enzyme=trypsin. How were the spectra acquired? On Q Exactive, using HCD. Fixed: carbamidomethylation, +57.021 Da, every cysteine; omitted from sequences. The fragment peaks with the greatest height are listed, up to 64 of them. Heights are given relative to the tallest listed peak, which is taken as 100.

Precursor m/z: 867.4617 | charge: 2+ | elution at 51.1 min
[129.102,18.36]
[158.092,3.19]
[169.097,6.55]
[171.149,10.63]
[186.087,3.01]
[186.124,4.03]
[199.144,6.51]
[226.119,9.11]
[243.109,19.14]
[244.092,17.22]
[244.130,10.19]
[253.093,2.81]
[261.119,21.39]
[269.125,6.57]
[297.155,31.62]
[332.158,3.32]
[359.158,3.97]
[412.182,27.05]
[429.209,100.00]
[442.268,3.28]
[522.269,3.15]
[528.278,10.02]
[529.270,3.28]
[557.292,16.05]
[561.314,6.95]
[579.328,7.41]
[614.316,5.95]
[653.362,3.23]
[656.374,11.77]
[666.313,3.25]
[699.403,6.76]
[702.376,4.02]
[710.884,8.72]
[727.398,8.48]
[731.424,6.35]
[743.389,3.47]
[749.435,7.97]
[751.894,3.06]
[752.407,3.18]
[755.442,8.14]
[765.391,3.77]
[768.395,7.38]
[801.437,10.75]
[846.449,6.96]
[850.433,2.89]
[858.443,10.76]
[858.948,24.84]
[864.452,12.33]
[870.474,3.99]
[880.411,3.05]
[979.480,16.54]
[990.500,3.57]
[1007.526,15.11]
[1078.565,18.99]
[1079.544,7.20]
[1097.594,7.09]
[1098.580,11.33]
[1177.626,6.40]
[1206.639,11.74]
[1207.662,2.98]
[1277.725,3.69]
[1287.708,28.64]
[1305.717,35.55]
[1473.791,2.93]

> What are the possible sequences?
- VVDKDGIHDVKVPAQN 99%

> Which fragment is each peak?
y2 +QN 261.119
y3 +A 332.158
y4 +P 429.209
y5 +V 528.278
y6 +K 656.374
y7 +V 755.442
y8 +D 870.474
y9 +H 1007.526
y11 +GI 1177.626
y13 2+ +KD 710.884
y14 2+ +D 768.395
b2 +VV 199.144
b4 +DK 442.268
b5 +D 557.292
b6 +G 614.316
b7 +I 727.398
b8 +H 864.452
b9 +D 979.480
b10 +V 1078.565
b11 +K 1206.639
b12 +V 1305.717
b12 2+ 653.362
b14 +PA 1473.791
b15 2+ +Q 801.437
y2-H2O 243.109
y2-NH3 244.092
y4-NH3 412.182
y9-NH3 990.500
y13-NH3 2+ 702.376
b8-H2O 846.449
b12-H2O 1287.708
a2 171.149
a7 699.403
a12 1277.725
precursor-NH3 2+ 858.948
int. PA 169.097
int. DK 244.130
int. HD 253.093
int. PAQ 297.155
int. DKD 359.158

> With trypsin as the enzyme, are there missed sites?
The sequence shows 2: after K4 and K11.

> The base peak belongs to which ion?
The identity of the m/z 429.209 peak is y4: the last 4 residues (PAQN), charge 1+.

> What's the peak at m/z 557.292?
The peak at m/z 557.292 belongs to b5, i.e. the first 5 residues (VVDKD), charge 1+.

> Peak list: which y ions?
y2, y3, y4, y5, y6, y7, y8, y9, y11, y13 and y14.